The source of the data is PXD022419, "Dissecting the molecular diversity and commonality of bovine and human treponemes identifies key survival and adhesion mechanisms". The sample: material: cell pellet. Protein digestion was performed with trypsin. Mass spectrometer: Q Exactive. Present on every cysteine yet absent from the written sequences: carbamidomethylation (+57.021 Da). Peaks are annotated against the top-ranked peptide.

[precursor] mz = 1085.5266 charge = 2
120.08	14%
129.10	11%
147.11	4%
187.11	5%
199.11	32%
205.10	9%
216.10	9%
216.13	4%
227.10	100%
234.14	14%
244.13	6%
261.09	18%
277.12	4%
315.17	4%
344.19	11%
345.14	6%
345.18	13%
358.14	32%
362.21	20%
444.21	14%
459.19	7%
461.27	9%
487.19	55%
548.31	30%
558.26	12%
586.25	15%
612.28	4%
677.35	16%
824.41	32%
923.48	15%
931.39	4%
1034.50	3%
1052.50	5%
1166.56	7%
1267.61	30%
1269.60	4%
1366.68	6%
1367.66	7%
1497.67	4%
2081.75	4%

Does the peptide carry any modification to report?
None.

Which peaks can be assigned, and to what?
- 147.11: y1 +K
- 234.14: y2 +S
- 362.21: y3 +Q
- 461.27: y4 +V
- 548.31: y5 +S
- 677.35: y6 +E
- 824.41: y7 +F
- 923.48: y8 +V
- 1166.56: y10 +NE
- 1267.61: y11 +T
- 1366.68: y12 +V
- 205.10: b2 +FG
- 129.10: y1-H2O
- 216.13: y2-H2O
- 344.19: y3-H2O
- 345.18: y3-NH3
- 1034.50: y9-H2O
- 315.17: internal-VTN
- 345.14: internal-TNE
- 358.14: internal-PEM
- 444.21: internal-EVTN
- 487.19: internal-PEME
- 586.25: internal-PEMEV
- 120.08: imm(F)

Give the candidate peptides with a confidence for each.
  FGIPEMEVTNEVFESVQSK | confident

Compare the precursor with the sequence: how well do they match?
The calculated m/z is 1085.5223, so the error is +4.0 ppm.

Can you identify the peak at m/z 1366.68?
The peak at m/z 1366.68 belongs to y12, i.e. the last 12 residues (VTNEVFESVQSK), charge 1+.